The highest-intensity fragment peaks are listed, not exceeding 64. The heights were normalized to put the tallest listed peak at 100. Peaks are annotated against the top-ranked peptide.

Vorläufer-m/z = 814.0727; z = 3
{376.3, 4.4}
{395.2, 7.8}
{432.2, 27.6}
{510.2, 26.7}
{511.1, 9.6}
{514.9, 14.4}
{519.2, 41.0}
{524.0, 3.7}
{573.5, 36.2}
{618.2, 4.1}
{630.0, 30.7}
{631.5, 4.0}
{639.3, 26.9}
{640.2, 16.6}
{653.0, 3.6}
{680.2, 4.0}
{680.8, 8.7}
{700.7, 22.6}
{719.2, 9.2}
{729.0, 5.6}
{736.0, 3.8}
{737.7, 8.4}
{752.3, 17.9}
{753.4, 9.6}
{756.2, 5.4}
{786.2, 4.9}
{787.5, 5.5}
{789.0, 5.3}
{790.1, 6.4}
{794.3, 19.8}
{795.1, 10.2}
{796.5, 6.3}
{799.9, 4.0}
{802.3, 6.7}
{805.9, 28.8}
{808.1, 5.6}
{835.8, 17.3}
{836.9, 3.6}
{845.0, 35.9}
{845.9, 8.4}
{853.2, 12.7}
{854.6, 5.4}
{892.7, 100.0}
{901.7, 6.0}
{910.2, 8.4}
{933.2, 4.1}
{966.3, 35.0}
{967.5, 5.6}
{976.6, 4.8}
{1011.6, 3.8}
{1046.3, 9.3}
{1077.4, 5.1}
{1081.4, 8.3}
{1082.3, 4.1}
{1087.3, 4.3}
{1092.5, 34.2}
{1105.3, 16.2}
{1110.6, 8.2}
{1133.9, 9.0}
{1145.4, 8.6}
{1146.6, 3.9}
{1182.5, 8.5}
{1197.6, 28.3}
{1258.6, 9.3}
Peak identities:
- 892.7: b16-18^2+
- 573.5: b10^2+
- 845.0: b15^2+
- 966.3: y8
- 630.0: b11^2+
- 639.3: y5
- 510.2: y4
- 794.3: b14^2+
- 752.3: y6
- 835.8: b15-18^2+
- 1105.3: b19^2+
- 853.2: y7
- 753.4: y6 isotope
- 511.1: y4 isotope
- 1046.3: b9
- 1258.6: b11
- 1133.9: b20^2+
- 680.8: b12^2+
- 1145.4: b10
- 1182.5: y10
- 737.7: b13^2+
- 1081.4: y9
- 395.2: y3
- 901.7: b16^2+
- 967.5: y8 isotope
- 1077.4: y20^2+
- 1082.3: y9 isotope
- 1146.6: b10 isotope
Top hit: [TMT6plex]-GGSDNDASLVITDLTLEDYGR
Match confidence: 0.99
Modified residues: a TMT 6/10/11-plex tag on the N-terminus
Molecular formula: C100[13C]4H167N26[15N]O40
Monoisotopic mass: 2439.1968 Da
Precursor mass error: -0.2 ppm
Intensity explained: 57%
Backbone bonds with an ion: 13 of 20
Order not fixed by the main ion series: G2-L9

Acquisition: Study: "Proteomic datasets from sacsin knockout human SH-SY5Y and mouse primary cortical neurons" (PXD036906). The biological material was derived from Mus musculus. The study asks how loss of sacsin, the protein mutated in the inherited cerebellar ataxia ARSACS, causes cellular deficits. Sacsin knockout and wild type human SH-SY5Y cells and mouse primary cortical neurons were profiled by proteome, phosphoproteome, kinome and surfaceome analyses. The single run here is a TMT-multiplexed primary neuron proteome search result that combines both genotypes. Proteins were subjected to digestion with trypsin. Note that fragmentation was by CID. Expect fragment mass errors of up to 0.5 m/z.